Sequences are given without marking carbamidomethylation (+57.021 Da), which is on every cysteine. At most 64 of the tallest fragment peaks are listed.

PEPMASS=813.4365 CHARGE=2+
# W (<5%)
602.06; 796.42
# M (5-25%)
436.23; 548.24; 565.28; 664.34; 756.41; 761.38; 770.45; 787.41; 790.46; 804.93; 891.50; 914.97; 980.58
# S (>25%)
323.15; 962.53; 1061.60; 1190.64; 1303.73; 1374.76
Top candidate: NHALEVATSSLASVAR (99%)
Mods: none
Formula: C68H116N22O24
Share of listed intensity explained: 92%
Backbone bonds with an ion: 8 of 15
Neutral mass: 1624.858 Da
Order taken from the database: S9-R16
Ions assigned:
b3: 323.15
b4: 436.23
b5-NH3: 548.24
b5: 565.28
b6: 664.34
y15++: 756.41
y8: 790.46
prec-NH3++: 804.93
y9: 891.50
y10: 962.53
y11: 1061.60
y12: 1190.64
y13: 1303.73
y14: 1374.76

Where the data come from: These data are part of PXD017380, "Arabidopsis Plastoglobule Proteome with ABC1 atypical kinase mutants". Organism(s): Arabidopsis thaliana. Sample conditions: strain: Col-0; time: 2.5 weeks growth; medium: soil, 16 hour photoperiod. Digest: trypsin. The peptides were measured on Q Exactive.